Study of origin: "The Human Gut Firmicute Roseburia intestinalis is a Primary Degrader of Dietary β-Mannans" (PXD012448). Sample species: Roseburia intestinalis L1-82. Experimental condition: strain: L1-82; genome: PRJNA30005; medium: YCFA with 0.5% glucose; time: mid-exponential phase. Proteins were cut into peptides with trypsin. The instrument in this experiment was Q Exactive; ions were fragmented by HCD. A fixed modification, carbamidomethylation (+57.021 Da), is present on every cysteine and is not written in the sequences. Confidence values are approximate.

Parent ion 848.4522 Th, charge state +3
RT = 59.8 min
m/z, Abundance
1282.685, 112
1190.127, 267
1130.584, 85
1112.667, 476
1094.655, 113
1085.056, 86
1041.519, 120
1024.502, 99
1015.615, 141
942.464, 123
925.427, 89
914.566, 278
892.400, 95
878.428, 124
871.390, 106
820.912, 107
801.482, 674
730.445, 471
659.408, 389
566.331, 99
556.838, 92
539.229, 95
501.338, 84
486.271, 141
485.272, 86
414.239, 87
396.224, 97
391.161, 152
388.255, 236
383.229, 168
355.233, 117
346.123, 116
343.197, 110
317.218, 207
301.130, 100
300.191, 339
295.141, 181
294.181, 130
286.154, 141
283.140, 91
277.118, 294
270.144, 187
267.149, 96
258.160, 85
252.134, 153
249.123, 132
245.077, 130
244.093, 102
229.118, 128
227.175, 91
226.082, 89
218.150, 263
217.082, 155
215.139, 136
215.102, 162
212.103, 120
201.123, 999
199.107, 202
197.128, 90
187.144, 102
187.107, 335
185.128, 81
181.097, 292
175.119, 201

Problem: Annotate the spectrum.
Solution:
* 218.15 = y2+
* 317.22 = y3+
* 388.26 = y4+
* 501.34 = y5+
* 659.41 = y7+
* 730.45 = y8+
* 801.48 = y9+
* 914.57 = y10+
* 1015.62 = y11+
* 1112.67 = y12+
* 556.84 = y12++
* 201.12 = b2+
* 300.19 = b3+
* 486.27 = b4+
* 1041.52 = b10+
* 1094.66 = y12-H2O+
* 925.43 = b9-NH3+
* 181.10 = int(PT-H2O)
* 185.13 = int(LA)
* 187.14 = int(TL-CO)
* 197.13 = int(TL-H2O)
* 199.11 = int(PT)
* 212.10 = int(NP)
* 215.14 = int(TL)
* 226.08 = int(EN-H2O)
* 244.09 = int(EN)
* 249.12 = int(FE-CO)
* 258.16 = int(VW-CO)
* 277.12 = int(FE)
* 286.15 = int(VW)
* 301.13 = int(WN)
* 343.20 = int(AGTI)
* 355.23 = int(IAVA)
* 383.23 = int(PTLA)
* 391.16 = int(FEN)

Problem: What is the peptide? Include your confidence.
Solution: TVVWNGPMGVFENPTLAAGTIAVAK
Estimated probability: 99%

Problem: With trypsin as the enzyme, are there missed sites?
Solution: No site was missed.

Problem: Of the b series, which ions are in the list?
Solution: b2, b3, b4 and b10.

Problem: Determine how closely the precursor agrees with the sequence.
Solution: Calculation gives m/z 848.4491, hence an error of +3.7 ppm.